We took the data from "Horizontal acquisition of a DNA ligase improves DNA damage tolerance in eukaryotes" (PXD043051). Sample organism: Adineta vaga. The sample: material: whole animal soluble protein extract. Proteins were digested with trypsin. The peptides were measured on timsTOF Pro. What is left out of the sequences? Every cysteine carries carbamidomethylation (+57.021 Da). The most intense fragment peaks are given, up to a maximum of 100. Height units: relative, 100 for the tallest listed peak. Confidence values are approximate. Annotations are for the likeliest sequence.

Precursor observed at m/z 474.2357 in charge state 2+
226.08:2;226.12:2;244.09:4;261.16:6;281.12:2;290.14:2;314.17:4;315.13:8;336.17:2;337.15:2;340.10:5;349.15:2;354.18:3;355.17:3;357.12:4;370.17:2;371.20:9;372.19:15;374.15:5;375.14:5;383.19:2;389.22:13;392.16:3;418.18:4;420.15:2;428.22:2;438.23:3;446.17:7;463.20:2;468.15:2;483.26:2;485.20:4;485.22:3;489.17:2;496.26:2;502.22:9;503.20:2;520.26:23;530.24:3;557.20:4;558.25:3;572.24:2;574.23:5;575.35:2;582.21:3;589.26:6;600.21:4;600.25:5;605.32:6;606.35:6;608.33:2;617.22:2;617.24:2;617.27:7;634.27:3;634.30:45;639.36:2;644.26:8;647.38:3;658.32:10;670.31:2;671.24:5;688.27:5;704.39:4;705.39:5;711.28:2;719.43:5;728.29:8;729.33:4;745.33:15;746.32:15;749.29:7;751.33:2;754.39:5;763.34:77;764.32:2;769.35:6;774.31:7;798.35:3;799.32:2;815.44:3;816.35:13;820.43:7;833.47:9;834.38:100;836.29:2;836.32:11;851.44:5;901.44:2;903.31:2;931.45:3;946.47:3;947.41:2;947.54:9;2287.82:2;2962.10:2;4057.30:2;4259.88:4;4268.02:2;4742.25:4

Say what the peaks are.
261.16 y2
389.22 y3
520.26 y4
634.30 y5
763.34 y6
834.38 y7
314.17 b3
428.22 b4
371.20 y3-H2O
372.19 y3-NH3
617.27 y5-NH3
745.33 y6-H2O
746.32 y6-NH3
315.13 int AEN
357.12 int ENM-H2O
374.15 int NMQ
375.14 int ENM
446.17 int AENM
503.20 int ENMQ

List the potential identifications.
LAENMQNK
Confidence in the match: 99%

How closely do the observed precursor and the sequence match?
The calculated m/z equals 474.2344; accordingly, the error equals +2.8 ppm.

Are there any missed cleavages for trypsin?
The peptide contains none.

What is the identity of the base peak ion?
The peak at m/z 834.38 is assigned to y7, which represents the last 7 residues (AENMQNK), charge 1+.